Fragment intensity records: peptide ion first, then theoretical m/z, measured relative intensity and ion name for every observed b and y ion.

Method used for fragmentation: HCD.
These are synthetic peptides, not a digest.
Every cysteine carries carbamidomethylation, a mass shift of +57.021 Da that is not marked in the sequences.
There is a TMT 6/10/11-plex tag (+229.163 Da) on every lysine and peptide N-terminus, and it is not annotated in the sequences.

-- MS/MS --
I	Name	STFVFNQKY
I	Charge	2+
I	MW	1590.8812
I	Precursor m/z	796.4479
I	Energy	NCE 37
             n      ProductMz    rel_int (%)     annotation
-----------------------------------------------------------
             1        317.202             41            b1+
             2        418.250             57            b2+
             3        539.339             48            y2+
             4        565.318            100            b3+
             5        664.387             99            b4+
             6        667.398             29            y3+
             7        705.911             20           b8++
             8        781.441             49            y4+
             9        811.455             52            b5+
            10        925.498             36            b6+
            11        928.509             73            y5+
            12       1027.577             32            y6+
            13       1053.557             28            b7+
            14       1174.646             17            y7+
            15       1275.693             18            y8+

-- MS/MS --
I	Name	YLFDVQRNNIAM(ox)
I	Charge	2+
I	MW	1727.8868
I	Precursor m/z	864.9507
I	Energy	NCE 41
             n      ProductMz    rel_int (%)     annotation
-----------------------------------------------------------
             1        166.053              3            y1+
             2        237.090              3            y2+
             3        393.234             42            b1+
             4        481.248              2           y8++
             5        506.318             26            b2+
             6        576.324              7           b7++
             7        578.260              2            y5+
             8        633.346              5           b8++
             9        653.386             14            b3+
            10        690.367             21           b9++
            11        746.909              5          b10++
            12        768.413            100            b4+
            13        782.428              4          b11++
            14        867.481             27            b5+
            15        961.488              2            y8+
            16        995.540             17            b6+
            17       1223.584              1           y10+
            18       1379.727              3            b9+

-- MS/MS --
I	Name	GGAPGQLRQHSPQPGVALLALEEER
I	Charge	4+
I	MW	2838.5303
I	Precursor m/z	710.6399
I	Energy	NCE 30
             n      ProductMz    rel_int (%)     annotation
-----------------------------------------------------------
             1        175.119              5            y1+
             2        304.162              6            y2+
             3        411.233              1         b10+++
             4        415.250              2            b3+
             5        430.230              3           y7++
             6        433.204              7            y3+
             7        440.244              6         b11+++
             8        472.595              6         b12+++
             9        483.788              2           b8++
            10        515.281             59         b13+++
            11        547.632              2         b14+++
            12        547.817              2           b9++
            13        562.247             18            y4+
            14        566.639             48         b15+++
            15        599.662             49         b16+++
            16        600.335             23          y11++
            17        616.346             17          b10++
            18        623.341            100         b17+++
            19        648.862             16          y12++
            20        659.862             40          b11++
            21        661.036             35         b18+++
            22        675.331             32            y5+
            23        697.383              2            b6+
            24        698.731             10         b19+++
            25        708.389              2          b12++
            26        722.410              8         b20+++
            27        746.368             67            y6+
            28        761.417              2          y14++
            29        772.418             95          b13++
            30        849.455              7          b15++
            31        859.452             52            y7+
            32        898.990             10          b16++
            33        934.508             14          b17++
            34        972.536             28            y8+
            35        991.050              7          b18++
            36       1043.573             38            y9+
            37       1047.592              1          b19++
            38       1083.111              1          b20++
            39       1142.642              6           y10+
            40       1199.663              6           y11+
            41       1296.716             30           y12+

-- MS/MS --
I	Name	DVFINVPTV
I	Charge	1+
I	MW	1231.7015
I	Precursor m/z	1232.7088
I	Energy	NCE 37
             n      ProductMz    rel_int (%)     annotation
-----------------------------------------------------------
             1        219.134              2            y2+
             2        316.187              6            y3+
             3        345.197             59            b1+
             4        444.266             69            b2+
             5        591.334            100            b3+
             6        704.418             48            b4+
             7        818.461             71            b5+
             8        917.529              5            b6+

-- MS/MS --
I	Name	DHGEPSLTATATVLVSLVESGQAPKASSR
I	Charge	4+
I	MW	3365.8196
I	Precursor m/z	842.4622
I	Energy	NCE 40
             n      ProductMz    rel_int (%)     annotation
-----------------------------------------------------------
             1        175.119             34            y1+
             2        241.632              3           b2++
             3        262.151              4            y2+
             4        270.142              6           b3++
             5        334.664             23           b4++
             6        345.197             16            b1+
             7        349.183              7            y3+
             8        383.190             21           b5++
             9        420.220              4            y4+
            10        426.706             33           b6++
            11        437.769             10           y6++
            12        482.256             15            b2+
            13        483.248             17           b7++
            14        533.772             24           b8++
            15        539.278             11            b3+
            16        565.828              7           y9++
            17        569.291             15           b9++
            18        609.344             23          y10++
            19        619.814             14          b10++
            20        668.320            100            b4+
            21        673.865             15          y11++
            22        723.399             32          y12++
            23        779.941             19          y13++
            24        823.457             41          y14++
            25        852.405             11            b6+
            26        872.991             23          y15++
            27        874.531             26            y6+
            28        929.533             28          y16++
            29        945.568             14            y7+
            30        961.525              5          b17++
            31        965.489             17            b7+
            32        979.068              7          y17++
            33       1029.591              8          y18++
            34       1066.537              5            b8+
            35       1073.626              7            y8+
            36       1130.648             17            y9+
            37       1137.574              9            b9+
            38       1217.680             22           y10+
            39       1346.723             26           y11+
            40       1445.791             15           y12+
            41       1645.907              8           y14+

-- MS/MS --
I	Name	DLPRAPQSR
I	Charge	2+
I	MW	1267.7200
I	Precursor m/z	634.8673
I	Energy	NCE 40
             n      ProductMz    rel_int (%)     annotation
-----------------------------------------------------------
             1        175.119             42            y1+
             2        262.151              3            y2+
             3        345.197             49            b1+
             4        356.221              6           b4++
             5        391.740              2           b5++
             6        406.230             12           y7++
             7        458.281             23            b2+
             8        462.772            100           y8++
             9        487.262             11            y4+
            10        504.295              3           b7++
            11        547.811              7           b8++
            12        555.334              7            b3+
            13        558.299             16            y5+
            14        711.435              4            b4+
            15        782.472              2            b5+
            16        811.453              5            y7+
            17        924.537              6            y8+
            18       1007.584              2            b7+

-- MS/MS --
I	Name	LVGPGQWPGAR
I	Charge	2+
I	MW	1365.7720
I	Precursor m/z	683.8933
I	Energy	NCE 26
             n      ProductMz    rel_int (%)     annotation
-----------------------------------------------------------
             1        175.119             27            y1+
             2        343.254            100            b1+
             3        400.230             28            y4+
             4        434.725              1           y8++
             5        442.323             82            b2+
             6        499.344             34            b3+
             7        512.770              2          y10++
             8        586.310             12            y5+
             9        653.418              6            b5+
            10        714.368              2            y6+
            11        771.390              3            y7+
            12        781.477             37            b6+
            13        868.442             31            y8+
            14        925.464             93            y9+
            15        967.556             52            b7+
            16       1024.532             89           y10+
            17       1121.630              3            b9+
            18       1192.668             15           b10+

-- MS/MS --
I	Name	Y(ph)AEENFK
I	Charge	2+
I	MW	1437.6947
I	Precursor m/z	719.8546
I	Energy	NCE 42
             n      ProductMz    rel_int (%)     annotation
-----------------------------------------------------------
             1        376.276            100            y1+
             2        473.200             99            b1+
             3        523.344             50            y2+
             4        544.237             44            b2+
             5        637.387             32            y3+
             6        673.280             60            b3+
             7        766.430             25            y4+
             8        802.322             34            b4+
             9        916.365             45            b5+
            10        966.509             20            y6+
            11       1063.433             13            b6+

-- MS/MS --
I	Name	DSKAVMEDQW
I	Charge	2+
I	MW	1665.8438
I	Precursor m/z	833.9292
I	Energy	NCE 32
             n      ProductMz    rel_int (%)     annotation
-----------------------------------------------------------
             1        205.097              2            y1+
             2        333.156              2            y2+
             3        345.197             13            b1+
             4        432.229              1            b2+
             5        480.300             17           b5++
             6        545.820             11           b6++
             7        610.341             17           b7++
             8        667.855            100           b8++
             9        731.884             33           b9++
            10        789.487              2            b3+
            11        860.524              4            b4+
            12        959.593              4            b5+
            13       1090.633              2            b6+
            14       1219.676              1            b7+
            15       1322.661              2            y9+
            16       1334.703              2            b8+

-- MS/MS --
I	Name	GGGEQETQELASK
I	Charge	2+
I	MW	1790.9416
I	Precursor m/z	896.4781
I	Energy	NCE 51
             n      ProductMz    rel_int (%)     annotation
-----------------------------------------------------------
             1        287.192             41            b1+
             2        344.213             35            b2+
             3        376.276             27            y1+
             4        401.235             54            b3+
             5        463.308             25            y2+
             6        503.293              7           y7++
             7        530.277            100            b4+
             8        534.345             13            y3+
             9        647.429              6            y4+
            10        658.336             57            b5+
            11        776.472              2            y5+
            12        787.378             45            b6+
            13        888.426             18            b7+
            14       1016.485             12            b8+
            15       1145.527              5            b9+

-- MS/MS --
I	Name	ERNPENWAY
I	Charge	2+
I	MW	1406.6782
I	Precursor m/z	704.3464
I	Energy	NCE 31
             n      ProductMz    rel_int (%)     annotation
-----------------------------------------------------------
             1        182.081             11            y1+
             2        253.118              7            y2+
             3        359.213              4            b1+
             4        428.230             21           b5++
             5        439.198              3            y3+
             6        485.251             45           b6++
             7        515.314              5            b2+
             8        578.291             69           b7++
             9        613.809            100           b8++
            10        629.357             14            b3+
            11        779.336              6            y6+
            12        855.452             11            b5+
            13        969.495             39            b6+
            14       1049.480              7            y8+
            15       1155.574              8            b7+
            16       1226.612              5            b8+

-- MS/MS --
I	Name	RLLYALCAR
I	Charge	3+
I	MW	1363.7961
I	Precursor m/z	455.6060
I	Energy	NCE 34
             n      ProductMz    rel_int (%)     annotation
-----------------------------------------------------------
             1        175.119             59            y1+
             2        193.639             39           b1++
             3        203.597              2           y3++
             4        246.156             17            y2+
             5        250.181             14           b2++
             6        260.139             12           y4++
             7        295.658              2           y5++
             8        306.723             19           b3++
             9        377.189              5           y6++
            10        386.271              7            b1+
            11        388.255             24           b4++
            12        406.187             75            y3+
            13        423.774             67           b5++
            14        480.316             72           b6++
            15        519.271             80            y4+
            16        560.331             59           b7++
            17        590.308            100            y5+
            18        595.849             19           b8++
            19        612.439              5            b3+
            20        753.371             41            y6+
            21        775.503              4            b4+
            22        846.540              9            b5+
            23        866.455              9            y7+
            24        959.624              4            b6+
            25        979.539              4            y8+

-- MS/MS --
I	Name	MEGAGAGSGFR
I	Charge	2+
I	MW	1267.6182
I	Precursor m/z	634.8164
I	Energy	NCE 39
             n      ProductMz    rel_int (%)     annotation
-----------------------------------------------------------
             1        175.119            100            y1+
             2        322.187              6            y2+
             3        361.211             63            b1+
             4        379.209             10            y3+
             5        466.241              5            y4+
             6        490.253             49            b2+
             7        523.262             12            y5+
             8        547.275             24            b3+
             9        594.299              7            y6+
            10        618.312             31            b4+
            11        651.321             18            y7+
            12        675.333             57            b5+
            13        722.358             10            y8+
            14        746.370             32            b6+
            15        779.379             67            y9+
            16        803.392             29            b7+
            17        890.424             27            b8+
            18        908.422             45           y10+
            19        947.445             36            b9+